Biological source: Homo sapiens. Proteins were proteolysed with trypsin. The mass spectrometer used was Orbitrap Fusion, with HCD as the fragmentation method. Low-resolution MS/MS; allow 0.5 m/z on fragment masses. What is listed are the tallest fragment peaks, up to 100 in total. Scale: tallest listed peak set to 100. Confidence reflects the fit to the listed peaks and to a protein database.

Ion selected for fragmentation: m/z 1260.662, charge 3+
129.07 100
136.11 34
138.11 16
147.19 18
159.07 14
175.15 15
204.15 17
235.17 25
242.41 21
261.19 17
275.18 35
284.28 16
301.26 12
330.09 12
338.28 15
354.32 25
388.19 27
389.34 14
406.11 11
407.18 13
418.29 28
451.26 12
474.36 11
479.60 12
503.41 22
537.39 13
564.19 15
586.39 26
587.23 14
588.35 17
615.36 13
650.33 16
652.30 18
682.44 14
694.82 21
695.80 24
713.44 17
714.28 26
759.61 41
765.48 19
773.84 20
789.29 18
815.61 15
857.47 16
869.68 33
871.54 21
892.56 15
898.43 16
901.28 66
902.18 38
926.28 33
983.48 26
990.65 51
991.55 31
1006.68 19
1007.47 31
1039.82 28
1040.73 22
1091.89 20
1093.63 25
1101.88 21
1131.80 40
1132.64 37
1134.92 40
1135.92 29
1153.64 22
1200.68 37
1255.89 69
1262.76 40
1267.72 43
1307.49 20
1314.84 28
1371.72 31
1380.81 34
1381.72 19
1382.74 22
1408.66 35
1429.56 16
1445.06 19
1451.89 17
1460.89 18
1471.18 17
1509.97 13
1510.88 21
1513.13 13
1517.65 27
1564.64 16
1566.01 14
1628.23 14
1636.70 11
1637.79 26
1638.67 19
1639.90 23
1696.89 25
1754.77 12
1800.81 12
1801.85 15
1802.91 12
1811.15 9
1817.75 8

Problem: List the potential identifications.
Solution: YVDQGGNKRPGAFAIYLEPWHLDIFEFLDLKK (0.99)

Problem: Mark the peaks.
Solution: y1 = 147.19, y2 = 275.18, y2++ = 138.11, y3 = 388.19, y4 = 503.41, y7 = 892.56, y10 = 1267.72, y11 = 1380.81, y12 = 1517.65, y12++ = 759.61, y14 = 1800.81, y14++ = 901.28, y28++ = 1637.79, y29+++ = 1134.92, b13++ = 695.80, b16++ = 869.68, b17++ = 926.28, b18++ = 990.65, b21++ = 1200.68, b23++ = 1314.84, b25++ = 1445.06, b26+++ = 1006.68, b29++ = 1696.89, b31++ = 1817.75, y1-H2O = 129.07, a2 = 235.17, b29+++ or b20++ = 1131.80, immonium Y = 136.11, immonium W = 159.07, y14 M+1 = 1801.85

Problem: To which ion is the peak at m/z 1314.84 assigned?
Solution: The peak at m/z 1314.84 is assigned to b23++, which represents the first 23 residues (YVDQGGNKRPGAFAIYLEPWHLD), charge 2+.